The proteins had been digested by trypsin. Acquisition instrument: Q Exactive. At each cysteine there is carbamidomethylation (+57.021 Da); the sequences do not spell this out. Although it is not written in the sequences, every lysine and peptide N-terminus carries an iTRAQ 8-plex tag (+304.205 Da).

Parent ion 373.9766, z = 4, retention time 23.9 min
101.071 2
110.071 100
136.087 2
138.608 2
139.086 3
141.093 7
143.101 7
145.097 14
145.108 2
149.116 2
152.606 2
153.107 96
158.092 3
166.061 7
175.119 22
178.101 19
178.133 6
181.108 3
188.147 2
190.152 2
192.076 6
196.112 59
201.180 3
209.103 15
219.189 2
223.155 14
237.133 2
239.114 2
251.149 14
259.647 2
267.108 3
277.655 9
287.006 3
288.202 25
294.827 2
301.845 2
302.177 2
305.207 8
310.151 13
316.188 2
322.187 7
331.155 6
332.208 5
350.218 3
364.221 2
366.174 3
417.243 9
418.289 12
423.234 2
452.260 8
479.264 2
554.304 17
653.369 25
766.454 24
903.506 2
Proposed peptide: ITAHLVHELR (firm)
Modifications: only the fixed ones
Molecular formula: C60[13C]7H113N20[15N]O17
Calculated mass: 1491.8829 Da
Precursor error: -3.7 ppm
Share of listed intensity explained: 56%
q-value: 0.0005
Order taken from the database: T2-A3
Fragment assignments:
110.07 → H immonium
158.09 → y1-NH3
175.12 → y1
181.11 → int AH-CO
209.10 → int AH
223.16 → int HL-CO
237.13 → int VH
239.11 → int HE-CO
251.15 → int HL
267.11 → int HE
277.66 → y4^2
288.20 → y2
301.85 → y7^3
310.15 → int TAH
322.19 → int AHL
350.22 → int HLV
364.22 → b4^2
366.17 → int VHE
417.24 → y3
418.29 → b1
423.23 → int TAHL
452.26 → y7^2
479.26 → y8-NH3^2
554.30 → y4
653.37 → y5
766.45 → y6
903.51 → y7